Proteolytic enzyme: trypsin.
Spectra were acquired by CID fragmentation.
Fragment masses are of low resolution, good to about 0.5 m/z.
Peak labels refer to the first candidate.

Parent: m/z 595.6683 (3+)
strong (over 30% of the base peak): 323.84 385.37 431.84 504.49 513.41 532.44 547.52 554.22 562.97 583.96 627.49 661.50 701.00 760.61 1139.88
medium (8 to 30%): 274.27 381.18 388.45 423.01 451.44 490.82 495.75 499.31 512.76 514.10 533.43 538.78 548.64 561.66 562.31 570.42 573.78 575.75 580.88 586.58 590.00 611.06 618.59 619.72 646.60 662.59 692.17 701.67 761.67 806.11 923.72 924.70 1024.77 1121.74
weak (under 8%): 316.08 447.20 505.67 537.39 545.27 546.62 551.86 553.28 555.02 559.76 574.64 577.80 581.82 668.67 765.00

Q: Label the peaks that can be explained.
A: 274.27 b2++; 323.84 b3++; 385.37 y3; 431.84 b5++; 532.44 y4; 533.43 y4 iso1; 547.52 b2; 548.64 b2 iso1; 562.97 b7++; 570.42 y9++; 590.00 precursor-H2O+++; 611.06 y10-H2O++; 618.59 a3 or b8-H2O++; 627.49 b8++; 646.60 b3; 661.50 y5; 662.59 y5 iso1; 692.17 b9-H2O++; 701.00 b9++; 760.61 y6; 806.11 b11++; 923.72 y7; 924.70 y7 iso1; 1024.77 y8; 1121.74 y9-H2O; 1139.88 y9

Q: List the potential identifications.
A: NK(tmtpro)VDTYVEFPLR
How sure: confident

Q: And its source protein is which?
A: Ubiquitin carboxyl-terminal hydrolase 3 (USP3, Q9Y6I4), residues 422 to 433.

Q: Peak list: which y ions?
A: y3, y4, y5, y6, y7, y8 and y9.